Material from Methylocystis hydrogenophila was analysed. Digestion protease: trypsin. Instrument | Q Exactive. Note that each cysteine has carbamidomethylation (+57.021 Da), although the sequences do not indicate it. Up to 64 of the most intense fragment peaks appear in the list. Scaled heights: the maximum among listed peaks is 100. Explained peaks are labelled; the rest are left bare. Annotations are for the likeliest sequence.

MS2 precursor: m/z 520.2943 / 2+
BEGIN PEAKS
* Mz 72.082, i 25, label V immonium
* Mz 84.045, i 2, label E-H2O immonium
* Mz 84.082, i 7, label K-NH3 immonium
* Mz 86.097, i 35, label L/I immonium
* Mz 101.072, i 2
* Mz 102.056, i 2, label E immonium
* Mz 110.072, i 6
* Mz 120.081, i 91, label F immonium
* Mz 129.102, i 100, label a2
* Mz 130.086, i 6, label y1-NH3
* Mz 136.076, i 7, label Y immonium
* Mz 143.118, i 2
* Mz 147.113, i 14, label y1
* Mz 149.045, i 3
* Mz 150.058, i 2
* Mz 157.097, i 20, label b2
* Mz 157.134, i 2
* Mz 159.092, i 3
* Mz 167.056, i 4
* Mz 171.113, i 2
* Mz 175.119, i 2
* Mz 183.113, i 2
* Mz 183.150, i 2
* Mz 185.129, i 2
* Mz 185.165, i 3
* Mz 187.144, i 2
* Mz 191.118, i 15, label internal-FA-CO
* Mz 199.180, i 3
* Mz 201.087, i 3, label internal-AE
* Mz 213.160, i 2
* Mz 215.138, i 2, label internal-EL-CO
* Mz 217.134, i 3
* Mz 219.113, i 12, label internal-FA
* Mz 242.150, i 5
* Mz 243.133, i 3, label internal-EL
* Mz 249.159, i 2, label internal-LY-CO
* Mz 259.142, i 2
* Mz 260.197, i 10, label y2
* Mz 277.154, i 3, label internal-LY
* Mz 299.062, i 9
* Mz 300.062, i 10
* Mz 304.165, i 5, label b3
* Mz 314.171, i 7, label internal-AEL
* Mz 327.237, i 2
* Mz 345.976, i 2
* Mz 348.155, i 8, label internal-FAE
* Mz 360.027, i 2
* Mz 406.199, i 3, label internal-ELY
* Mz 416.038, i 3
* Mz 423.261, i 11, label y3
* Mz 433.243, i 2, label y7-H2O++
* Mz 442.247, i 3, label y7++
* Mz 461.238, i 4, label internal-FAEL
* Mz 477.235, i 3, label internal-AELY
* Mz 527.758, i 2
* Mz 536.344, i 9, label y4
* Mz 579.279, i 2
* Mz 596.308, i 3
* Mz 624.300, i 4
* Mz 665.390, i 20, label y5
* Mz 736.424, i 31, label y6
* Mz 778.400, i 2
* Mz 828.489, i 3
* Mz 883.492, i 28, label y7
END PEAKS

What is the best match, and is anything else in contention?
1. GVFAELYLK (confidence 0.99)

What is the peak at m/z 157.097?
Peak at m/z 157.097, assigned b2: the first 2 residues (GV), charge 1+.